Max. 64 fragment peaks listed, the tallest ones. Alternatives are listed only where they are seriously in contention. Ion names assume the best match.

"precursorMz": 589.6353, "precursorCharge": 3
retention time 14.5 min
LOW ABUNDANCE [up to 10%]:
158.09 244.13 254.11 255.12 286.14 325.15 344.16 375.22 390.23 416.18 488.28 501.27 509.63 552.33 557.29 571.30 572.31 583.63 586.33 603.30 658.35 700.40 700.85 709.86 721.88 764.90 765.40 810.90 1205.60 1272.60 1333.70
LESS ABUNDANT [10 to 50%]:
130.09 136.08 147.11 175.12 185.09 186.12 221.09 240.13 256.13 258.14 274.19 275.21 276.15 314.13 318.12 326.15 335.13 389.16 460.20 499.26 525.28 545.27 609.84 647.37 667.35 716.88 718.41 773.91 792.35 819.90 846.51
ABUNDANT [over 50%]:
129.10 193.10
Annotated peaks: y1 +K (147.11), y2 +K (275.21), y3 +D (390.23), y5 +EK (647.37), y7 +AK (846.51), y9^2 +EK (552.33), y10^2 +D (609.84), y11 +N(deam) (1333.70), y11^2 (667.35), y12^2 +V (716.88), y13^2 +N (773.91), b2 +GY (221.09), b3 +N (335.13), b14^2 (810.90), y1-H2O (129.10), y1-NH3 (130.09), y11-H2O^2 (658.35), y13-H2O^2 (764.90), y13-NH3^2 (765.40), a2 (193.10), p-H2O^3 (583.63), internal EK-H2O (240.13), internal KD (244.13), internal EK (258.14), internal KEKD (501.27), imm(Y) (136.08)
ID: GYNVN(deam)DEKAKEKDKK (fairly high)
PTMs: deamidation on N5; Molecular formula: C75H123N21O28; Mass error: -0.3 ppm; Explained intensity: 55%; Protein: Brain acid soluble protein 1 (BASP1, P80723); Taxon: Homo sapiens; Neutral mass: 1765.884 Da; Order taken from the database: G1-Y2, E7-K8, A9-K10, E11-K12

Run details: The sample derives from Homo sapiens. Sample details: clinical group: histologically normal; time: adult; material: frontal cortex; extract: basic reversed-phase peptide fractionation; method: basic reversed-phase fractionation, LTQ Orbitrap Elite; fraction: 02. Enzyme used for proteolysis: trypsin. MS2 fragmentation method: HCD.